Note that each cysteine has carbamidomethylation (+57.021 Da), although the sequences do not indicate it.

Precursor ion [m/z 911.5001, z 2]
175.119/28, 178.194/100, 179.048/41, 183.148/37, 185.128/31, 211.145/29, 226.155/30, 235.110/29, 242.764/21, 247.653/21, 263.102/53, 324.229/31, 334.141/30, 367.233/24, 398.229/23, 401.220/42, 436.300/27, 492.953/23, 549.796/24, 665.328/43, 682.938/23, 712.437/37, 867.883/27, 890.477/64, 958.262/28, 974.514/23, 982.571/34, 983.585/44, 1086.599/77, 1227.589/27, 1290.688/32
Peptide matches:
#1 ALFSIGFPVPKPILYC (90%)
Modified residues: only the fixed ones
Calculated monoisotopic mass: 1820.9899 Da
Precursor mass error: -2.3 ppm
Protein: Acyl-CoA dehydrogenase family member 11 (ACAD11, Q709F0)
Residues: 93-108
Specificity: one end was not made by the enzyme
Residues whose order the peaks leave open: A1-L2, F3-I5, G6-F7, P8-V9, P10-K11, P12-Y15
Fragment matches: 1086.60 y9 | 890.48 y7 | 665.33 y5 | 401.22 b4-H2O | 179.05 y1 | 712.44 internal PKPILY | 1290.69 y11 | 324.23 internal PIL | 185.13 b2

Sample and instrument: Sample species: Homo sapiens. Experimental condition: material: retinal pigment epithelium, organelle-enriched fraction; clinical group: no AMD (Minnesota Grading System stage 1). Digestion protease: trypsin. Spectra were acquired on Orbitrap Fusion Lumos.